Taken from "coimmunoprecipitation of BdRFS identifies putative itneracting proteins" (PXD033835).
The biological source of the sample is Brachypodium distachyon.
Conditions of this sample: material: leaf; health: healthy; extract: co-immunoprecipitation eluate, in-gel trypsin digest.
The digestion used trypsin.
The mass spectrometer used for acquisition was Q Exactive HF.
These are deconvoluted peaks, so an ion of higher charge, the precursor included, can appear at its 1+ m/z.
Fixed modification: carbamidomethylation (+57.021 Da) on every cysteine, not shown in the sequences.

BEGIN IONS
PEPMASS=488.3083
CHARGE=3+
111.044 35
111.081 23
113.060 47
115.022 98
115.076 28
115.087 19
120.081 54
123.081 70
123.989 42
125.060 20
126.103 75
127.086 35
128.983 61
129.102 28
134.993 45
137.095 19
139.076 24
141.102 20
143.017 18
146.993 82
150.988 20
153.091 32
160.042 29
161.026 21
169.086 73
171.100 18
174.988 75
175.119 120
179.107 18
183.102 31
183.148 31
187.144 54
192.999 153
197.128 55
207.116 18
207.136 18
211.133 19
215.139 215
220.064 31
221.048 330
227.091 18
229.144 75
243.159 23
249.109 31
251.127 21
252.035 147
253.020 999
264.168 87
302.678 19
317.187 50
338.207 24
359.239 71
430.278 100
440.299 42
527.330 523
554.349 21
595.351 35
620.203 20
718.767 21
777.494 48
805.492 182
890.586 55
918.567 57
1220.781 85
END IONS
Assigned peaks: y1+ at 175.12; y3+ at 359.24; y4+ at 430.28; y5+ at 527.33; y5++ at 264.17; y10++ at 554.35; y11+ at 1220.78; b3-H2O+ at 338.21; b5-H2O+ at 595.35; b7-H2O+ at 805.49; b8-H2O+ at 918.57; a2+ at 215.14
Assignment: ELITRPLLPAALR
Estimated confidence: 0.99
Chemical formula: C67H119N19O17
Monoisotopic mass: 1461.9031 Da
Error: -0.0 ppm
Backbone bonds with an ion: 6 of 12
Protein: HTH La-type RNA-binding domain-containing protein (LOC100831659, I1I957)
Taxon: Brachypodium distachyon